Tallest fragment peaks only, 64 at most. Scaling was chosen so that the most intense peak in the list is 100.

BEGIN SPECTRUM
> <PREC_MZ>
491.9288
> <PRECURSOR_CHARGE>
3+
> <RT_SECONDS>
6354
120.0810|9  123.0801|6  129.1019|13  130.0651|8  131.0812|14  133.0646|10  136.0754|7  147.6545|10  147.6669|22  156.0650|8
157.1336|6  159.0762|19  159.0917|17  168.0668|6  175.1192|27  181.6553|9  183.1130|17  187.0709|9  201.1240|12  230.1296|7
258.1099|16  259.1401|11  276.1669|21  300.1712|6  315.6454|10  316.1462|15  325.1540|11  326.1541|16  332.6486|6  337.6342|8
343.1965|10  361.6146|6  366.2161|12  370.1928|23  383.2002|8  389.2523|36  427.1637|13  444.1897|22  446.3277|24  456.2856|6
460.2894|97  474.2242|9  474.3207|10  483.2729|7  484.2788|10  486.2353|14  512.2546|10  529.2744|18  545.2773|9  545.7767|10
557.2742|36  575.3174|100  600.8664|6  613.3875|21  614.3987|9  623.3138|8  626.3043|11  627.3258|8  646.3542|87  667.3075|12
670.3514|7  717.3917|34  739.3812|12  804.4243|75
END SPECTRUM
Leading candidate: WAADLLSAADALTR - very high, 99%
Modifications: none
Molecular formula: C65H104N18O21
Monoisotopic mass: 1472.7623 Da
Precursor error: +1.5 ppm
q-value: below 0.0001
Protein match: Probable transcriptional regulatory protein (Rv2989, O53238)
Position in protein: 218-231
Neutral mass: 1472.765 Da
Residues the ladder does not order: W1-D4
Annotation: y1 at 175.12; y2 at 276.17; y3 at 389.25; y4 at 460.29; y5 at 575.32; y6 at 646.35; y7 at 717.39; y8 at 804.42; b4 at 444.19; b5 at 557.27; y2-NH3 at 259.14; b7-H2O at 739.38; a2 at 230.13; int(SA-CO) at 131.08; int(SA) at 159.08; int(LS-H2O) at 183.11; int(AD) at 187.07; int(LS) at 201.12; int(AAD) at 258.11; int(LSAA) at 343.20; immonium W at 159.09

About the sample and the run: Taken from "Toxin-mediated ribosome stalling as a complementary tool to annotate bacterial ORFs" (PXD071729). Source species: Mycobacterium tuberculosis H37Rv. Proteins were digested with trypsin. Instrument: Orbitrap Eclipse.